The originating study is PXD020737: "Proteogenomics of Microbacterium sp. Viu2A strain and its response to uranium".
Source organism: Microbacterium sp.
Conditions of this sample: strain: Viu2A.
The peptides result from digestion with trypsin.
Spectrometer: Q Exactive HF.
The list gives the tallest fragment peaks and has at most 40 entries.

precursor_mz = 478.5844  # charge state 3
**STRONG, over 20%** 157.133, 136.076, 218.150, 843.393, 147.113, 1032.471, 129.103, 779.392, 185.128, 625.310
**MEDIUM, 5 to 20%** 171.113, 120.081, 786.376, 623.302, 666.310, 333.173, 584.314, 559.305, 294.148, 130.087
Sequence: ALVREQAGEFDAK - 90%
PTMs: none; Chemical formula: C62H100N18O21; Calculated monoisotopic mass: 1432.7310 Da; Bond coverage: 5 of 12; Measured neutral mass: 1432.731 Da
Interpreted peaks:
120.081  Imm-F
129.103  y(1)-H2O
130.087  y(1)-NH3
147.113  y(1)
157.133  a(2)
185.128  b(2)
218.150  y(2)
333.173  y(3)
625.310  y(11)++
666.310  y(6)